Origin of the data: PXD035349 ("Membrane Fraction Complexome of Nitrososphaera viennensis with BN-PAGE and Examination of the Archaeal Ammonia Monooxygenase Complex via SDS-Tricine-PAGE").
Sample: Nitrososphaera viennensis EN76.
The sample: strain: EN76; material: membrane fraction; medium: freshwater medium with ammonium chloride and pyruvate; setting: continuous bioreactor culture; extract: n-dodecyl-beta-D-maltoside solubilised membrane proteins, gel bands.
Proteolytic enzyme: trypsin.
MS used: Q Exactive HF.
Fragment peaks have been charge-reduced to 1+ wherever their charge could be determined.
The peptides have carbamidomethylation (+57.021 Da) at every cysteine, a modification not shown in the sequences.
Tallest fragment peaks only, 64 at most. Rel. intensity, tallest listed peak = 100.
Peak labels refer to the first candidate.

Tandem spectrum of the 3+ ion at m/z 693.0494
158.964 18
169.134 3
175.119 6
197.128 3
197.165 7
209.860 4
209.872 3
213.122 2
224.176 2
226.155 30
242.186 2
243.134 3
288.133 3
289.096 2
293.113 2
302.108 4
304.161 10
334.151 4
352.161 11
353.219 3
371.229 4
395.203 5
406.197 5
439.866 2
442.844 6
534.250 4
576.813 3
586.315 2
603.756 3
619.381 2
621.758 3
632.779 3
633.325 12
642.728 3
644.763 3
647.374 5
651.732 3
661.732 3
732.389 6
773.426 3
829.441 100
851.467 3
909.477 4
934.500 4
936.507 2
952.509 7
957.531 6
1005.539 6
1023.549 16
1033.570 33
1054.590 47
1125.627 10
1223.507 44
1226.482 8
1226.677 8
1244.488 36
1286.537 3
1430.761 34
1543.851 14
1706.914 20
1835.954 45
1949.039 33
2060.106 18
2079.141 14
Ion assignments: int. PV-CO (169.134), y1 (175.119), int. PV (197.128), b2-H2O (224.176), int. PK (226.155), b2 (242.186), int. LE (243.134), int. EY (293.113), y2 (304.161), b3-H2O (353.219), b3 (371.229), int. LEY (406.197), y4 (534.250), a5 (619.381), y5 (633.325), b5 (647.374), y6 (732.389), y7 (829.441), b7 (851.467), y16-H2O++ (909.477), b8-H2O (934.500), b8 (952.509), y8 (957.531), b9-H2O (1005.539), b9 (1023.549), y9 (1054.590), y10 (1125.627), y11 (1226.677), y13 (1430.761), y14 (1543.851), y15 (1706.914), y16 (1835.954), y17 (1949.039)
Candidate: KLEYIGFTAPKPVVTEER
Reliability: confident, 99%
Competing matches: none found
PTMs: none
Precursor mass error: +0.4 ppm
Bond coverage: 15 of 17
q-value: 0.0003
Taxon: Nitrososphaera viennensis
Observed mass: 2076.126 Da
Residues whose order the peaks leave open: G6-F7, T15-E16